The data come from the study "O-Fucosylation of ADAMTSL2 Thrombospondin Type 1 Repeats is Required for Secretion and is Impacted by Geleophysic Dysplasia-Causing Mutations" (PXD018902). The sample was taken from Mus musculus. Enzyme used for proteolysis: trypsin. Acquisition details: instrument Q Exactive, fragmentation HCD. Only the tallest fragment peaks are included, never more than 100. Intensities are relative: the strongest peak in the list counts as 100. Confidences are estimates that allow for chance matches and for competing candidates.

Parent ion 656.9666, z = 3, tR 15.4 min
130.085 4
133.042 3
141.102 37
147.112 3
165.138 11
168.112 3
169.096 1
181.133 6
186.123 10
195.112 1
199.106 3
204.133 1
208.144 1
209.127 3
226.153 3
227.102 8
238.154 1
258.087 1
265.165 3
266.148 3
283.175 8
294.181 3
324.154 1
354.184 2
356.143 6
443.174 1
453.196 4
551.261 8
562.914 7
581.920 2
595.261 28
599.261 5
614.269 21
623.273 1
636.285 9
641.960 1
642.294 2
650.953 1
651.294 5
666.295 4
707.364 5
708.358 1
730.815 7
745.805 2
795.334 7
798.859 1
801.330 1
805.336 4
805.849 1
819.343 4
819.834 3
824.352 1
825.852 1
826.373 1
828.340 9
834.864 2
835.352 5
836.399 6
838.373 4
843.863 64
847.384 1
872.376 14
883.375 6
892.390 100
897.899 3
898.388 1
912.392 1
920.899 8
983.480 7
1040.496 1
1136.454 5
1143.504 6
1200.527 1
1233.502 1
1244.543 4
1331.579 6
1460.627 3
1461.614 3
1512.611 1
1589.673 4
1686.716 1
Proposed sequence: [Carbamidomethyl]-KPPEESTC[Carbamidomethyl]FERPC[Carbamidomethyl]FK
Assignment confidence: toss-up
Also possible: K[Carbamidomethyl]PPEESTC[Carbamidomethyl]FERPC[Carbamidomethyl]FK [toss-up]
Positional isomers that this scan does not fully resolve.
Protein: ADAMTS-like protein 2 (Adamtsl2, Q7TSK7); Residues: 848-862
Peak identities, assuming the first:
130.085,y1-17
133.042,C(cam) immonium
147.112,y1
186.123,b1
195.112,int PP
199.106,int PE-28
227.102,int PE
258.087,int PC[Carbamidomethyl]
265.165,b2-18
266.148,b2-17
283.175,b2
294.181,y2
324.154,int PPE
354.184,y5^2+
356.143,int PEE
443.174,int PEES
453.196,int PPEE
551.261,y4
562.914,y13^3+
595.261,y14^3+
614.269,y9-17^2+
651.294,precursor-17^3+
666.295,y10^2+
707.364,y5
730.815,y11^2+
795.334,y12^2+
834.864,y13-18^2+
835.352,y13-17^2+
836.399,y6
843.863,y13^2+
883.375,y14-18^2+
892.390,y14^2+
983.480,y7
1143.504,y8
1244.543,y9
1331.579,y10
1460.627,y11
1589.673,y12
1686.716,y13